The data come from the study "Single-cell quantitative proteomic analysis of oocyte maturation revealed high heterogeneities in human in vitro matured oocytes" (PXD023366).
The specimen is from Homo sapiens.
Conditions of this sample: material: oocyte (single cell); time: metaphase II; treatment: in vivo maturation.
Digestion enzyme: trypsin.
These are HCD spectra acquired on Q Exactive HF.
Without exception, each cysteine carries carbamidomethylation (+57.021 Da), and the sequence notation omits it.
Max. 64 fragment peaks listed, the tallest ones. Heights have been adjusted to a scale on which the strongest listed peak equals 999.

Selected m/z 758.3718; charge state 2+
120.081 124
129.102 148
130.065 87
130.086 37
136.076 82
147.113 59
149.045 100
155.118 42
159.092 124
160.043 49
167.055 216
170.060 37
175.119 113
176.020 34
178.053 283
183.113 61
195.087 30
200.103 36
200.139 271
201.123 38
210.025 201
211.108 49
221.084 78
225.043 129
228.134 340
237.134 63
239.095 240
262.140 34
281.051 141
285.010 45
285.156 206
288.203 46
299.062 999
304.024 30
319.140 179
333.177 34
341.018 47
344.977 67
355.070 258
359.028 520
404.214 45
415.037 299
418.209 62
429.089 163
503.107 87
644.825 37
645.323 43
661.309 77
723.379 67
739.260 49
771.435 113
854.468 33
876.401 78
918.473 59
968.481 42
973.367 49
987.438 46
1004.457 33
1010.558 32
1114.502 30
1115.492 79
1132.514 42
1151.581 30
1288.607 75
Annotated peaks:
* 319.140 = y2 +HY
* 418.209 = y3 +V
* 661.309 = y5 +GW
* 876.401 = y7 +SQ
* 1004.457 = y8 +Q
* 1132.514 = y9 +Q
* 1288.607 = y11 +GV
* 228.134 = b2 +NL
* 285.156 = b3 +G
* 987.438 = y8-NH3
* 1114.502 = y9-H2O
* 1115.492 = y9-NH3
* 211.108 = b2-NH3
* 200.139 = a2
* 136.076 = Imm-Y
* 159.092 = Imm-W
Matches:
1. NLGVQQSQGWVHY (0.99)
PTMs: none | Molecular formula: C68H98N20O20 | Error: +1.6 ppm | Intensity explained: 24% | Bonds covered: 8 of 12 | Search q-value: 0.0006 | Precursor neutral mass: 1514.729 Da | Residues the ladder does not order: N1-L2, S7-Q8, G9-W10, H12-Y13